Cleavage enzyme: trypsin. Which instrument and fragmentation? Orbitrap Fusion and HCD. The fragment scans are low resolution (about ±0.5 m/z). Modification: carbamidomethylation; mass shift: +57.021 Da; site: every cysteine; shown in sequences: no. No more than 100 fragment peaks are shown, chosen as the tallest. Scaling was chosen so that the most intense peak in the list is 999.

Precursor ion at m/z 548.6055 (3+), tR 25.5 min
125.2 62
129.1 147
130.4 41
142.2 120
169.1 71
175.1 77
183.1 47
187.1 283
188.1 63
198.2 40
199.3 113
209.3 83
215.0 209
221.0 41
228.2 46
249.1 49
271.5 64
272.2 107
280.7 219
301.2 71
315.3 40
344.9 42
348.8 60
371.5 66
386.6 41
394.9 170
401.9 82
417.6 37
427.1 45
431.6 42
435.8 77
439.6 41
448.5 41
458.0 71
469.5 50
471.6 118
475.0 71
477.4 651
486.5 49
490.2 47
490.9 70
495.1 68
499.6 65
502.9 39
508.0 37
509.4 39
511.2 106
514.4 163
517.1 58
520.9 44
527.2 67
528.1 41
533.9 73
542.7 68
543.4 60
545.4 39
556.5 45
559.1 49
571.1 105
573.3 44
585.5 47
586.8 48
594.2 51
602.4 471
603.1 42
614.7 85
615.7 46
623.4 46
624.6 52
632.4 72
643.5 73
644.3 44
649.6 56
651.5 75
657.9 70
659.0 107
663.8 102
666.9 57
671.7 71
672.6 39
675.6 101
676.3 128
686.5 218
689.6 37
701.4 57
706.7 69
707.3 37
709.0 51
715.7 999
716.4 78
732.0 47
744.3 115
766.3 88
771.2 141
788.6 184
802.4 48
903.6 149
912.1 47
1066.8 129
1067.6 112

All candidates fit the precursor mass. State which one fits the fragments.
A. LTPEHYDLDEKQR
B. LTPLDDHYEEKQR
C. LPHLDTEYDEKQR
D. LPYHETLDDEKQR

Best fit: A

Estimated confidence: 99%
Fragment ions: 394.9 = y6++, 431.6 = y3+, 477.4 = y11+++, 511.2 = y12+++, 602.4 = y9++, 675.6 = y5+, 715.7 = y11++, 766.3 = y12++, 788.6 = y6+, 903.6 = y7+, 1066.8 = y8+